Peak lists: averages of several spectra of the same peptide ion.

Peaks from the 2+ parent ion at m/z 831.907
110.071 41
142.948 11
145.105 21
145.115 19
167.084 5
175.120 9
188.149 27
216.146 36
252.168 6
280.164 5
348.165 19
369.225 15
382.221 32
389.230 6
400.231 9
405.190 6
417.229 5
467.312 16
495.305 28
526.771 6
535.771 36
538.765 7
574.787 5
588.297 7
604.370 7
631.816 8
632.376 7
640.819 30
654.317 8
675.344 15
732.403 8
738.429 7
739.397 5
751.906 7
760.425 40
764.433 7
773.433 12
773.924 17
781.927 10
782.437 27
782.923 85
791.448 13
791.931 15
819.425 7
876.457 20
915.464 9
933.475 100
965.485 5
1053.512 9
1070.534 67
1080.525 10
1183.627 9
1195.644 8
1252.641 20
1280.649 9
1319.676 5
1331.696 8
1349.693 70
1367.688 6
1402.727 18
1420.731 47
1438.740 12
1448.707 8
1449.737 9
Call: [+144.1021]-ALS[+79.9663]PHC[+57.0215]AAGPWK[+144.1021]
Certainty: 0.90
Lower-ranked matches: none found
Mods: an iTRAQ 4-plex tag on the N-terminus, phosphorylation on S3, carbamidomethylation on C6 and an iTRAQ 4-plex tag on K12; Elemental formula: C66[13C]6H112N19[15N]2O20PS; Intensity explained: 44%; Protein match: Disrupted in schizophrenia 1 homolog (Disc1, Q811T9); Organism: Mus musculus; Order not fixed by the main ion series: L2-P4, C6-K12
Explained peaks: 933.475 [y7], 1070.534 [y8], 535.771 [y8^2+], 216.146 [b1], 1053.512 [y8-17], 1349.693 [y11-98], 675.344 [y11-98^2+], 495.305 [b4-98], 188.149 [a1], 782.923 [prec-98^2+], 110.071 [imm H]

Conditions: Organism: Mus musculus. Method used for fragmentation: HCD.